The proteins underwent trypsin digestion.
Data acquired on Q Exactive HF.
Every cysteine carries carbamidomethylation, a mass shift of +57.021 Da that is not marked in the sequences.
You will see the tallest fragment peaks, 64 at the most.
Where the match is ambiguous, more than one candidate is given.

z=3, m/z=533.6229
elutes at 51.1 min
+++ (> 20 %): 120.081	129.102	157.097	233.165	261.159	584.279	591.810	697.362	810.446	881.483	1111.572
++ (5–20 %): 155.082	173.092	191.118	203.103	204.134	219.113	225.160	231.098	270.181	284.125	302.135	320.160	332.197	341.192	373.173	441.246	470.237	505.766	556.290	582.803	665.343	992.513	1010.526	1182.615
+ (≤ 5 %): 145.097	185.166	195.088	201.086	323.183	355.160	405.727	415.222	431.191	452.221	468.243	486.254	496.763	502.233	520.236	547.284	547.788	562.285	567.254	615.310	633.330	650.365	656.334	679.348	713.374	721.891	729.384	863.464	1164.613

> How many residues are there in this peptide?
Residues: 15.

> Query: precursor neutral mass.
Multiplying (m/z − 1.00728) by 3 gives a neutral mass of 1597.847 Da.

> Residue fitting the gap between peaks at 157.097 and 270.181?
The gap is 113.084, which matches leucine or isoleucine (L/I), residue mass 113.084.

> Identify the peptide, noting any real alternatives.
GVLFATEALLNEHGK
How sure: 99%
Also possible: n/a

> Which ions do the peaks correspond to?
204.134 [y2] | 341.192 [y3] | 470.237 [y4] | 584.279 [y5] | 697.362 [y6] | 810.446 [y7] | 405.727 [y7(2+)] | 881.483 [y8] | 441.246 [y8(2+)] | 1010.526 [y9] | 505.766 [y9(2+)] | 1111.572 [y10] | 556.290 [y10(2+)] | 1182.615 [y11] | 591.810 [y11(2+)] | 665.343 [y12(2+)] | 721.891 [y13(2+)] | 157.097 [b2] | 270.181 [b3] | 323.183 [y3-H2O] | 452.221 [y4-H2O] | 567.254 [y5-NH3] | 679.348 [y6-H2O] | 992.513 [y9-H2O] | 496.763 [y9-H2O(2+)] | 547.284 [y10-H2O(2+)] | 582.803 [y11-H2O(2+)] | 656.334 [y12-H2O(2+)] | 713.374 [y13-NH3(2+)] | 129.102 [a2] | 145.097 [AT-CO internal] | 155.082 [AT-H2O internal] | 173.092 [AT internal] | 191.118 [FA-CO internal] | 195.088 [HG internal] | 201.086 [EA internal] | 203.103 [TE-CO internal] | 219.113 [FA internal] | 231.098 [TE internal] | 233.165 [LF-CO internal] | 261.159 [LF internal] | 284.125 [ATE-H2O internal] | 302.135 [ATE internal] | 320.160 [FAT internal] | 332.197 [LFA internal] | 373.173 [ATEA internal] | 415.222 [TEAL internal] | 120.081 [immonium F] | 547.788 [y10-H2O(2+) iso1]

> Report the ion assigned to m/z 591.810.
Identity of m/z 591.810: y11(2+) - the last 11 residues (ATEALLNEHGK), charge 2+.

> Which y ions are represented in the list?
y2, y3, y4, y5, y6, y7, y8, y9, y10, y11, y12 and y13.

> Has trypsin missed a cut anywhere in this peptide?
Missed cleavages: none.

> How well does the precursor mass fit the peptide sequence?
Theory gives m/z 533.6227; the error is then +0.3 ppm.